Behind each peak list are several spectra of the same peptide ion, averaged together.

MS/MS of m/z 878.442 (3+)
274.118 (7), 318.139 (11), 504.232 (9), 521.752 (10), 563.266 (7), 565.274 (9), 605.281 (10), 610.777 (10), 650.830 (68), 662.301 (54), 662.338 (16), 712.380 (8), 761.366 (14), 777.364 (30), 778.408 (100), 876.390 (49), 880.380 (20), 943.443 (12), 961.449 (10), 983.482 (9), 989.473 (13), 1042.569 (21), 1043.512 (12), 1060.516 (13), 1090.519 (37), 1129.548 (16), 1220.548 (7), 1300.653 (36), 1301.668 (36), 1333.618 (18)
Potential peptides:
1) YTALGGVDPSVC[+57.0215]LPITIDVGTNNEK | confident
Modified residues: carbamidomethylation on C12 | Monoisotopic mass: 2632.3054 Da | Order not shown by the fragments: Y1-G6, P9-S10, P14-I15, N22-K25
Peak annotations:
* 274.118 = internal C[+57.0215]L
* 318.139 = b(3)-H2O+
* 504.232 = y(4)+
* 563.266 = b(6)+
* 605.281 = y(5)+
* 650.830 = y(12)++
* 662.301 = y(6)+
* 662.338 = b(7)+
* 761.366 = y(7)+
* 777.364 = b(8)+
* 876.390 = y(8)+
* 943.443 = b(10)-H2O+
* 961.449 = b(10)+
* 989.473 = y(9)+
* 1060.516 = b(11)+
* 1090.519 = y(10)+
* 1220.548 = b(12)+
* 1300.653 = y(12)+
* 1301.668 = y(12)+ isotope
* 1333.618 = b(13)+

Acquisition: This one is from Zea mays. How were the ions fragmented? By CID.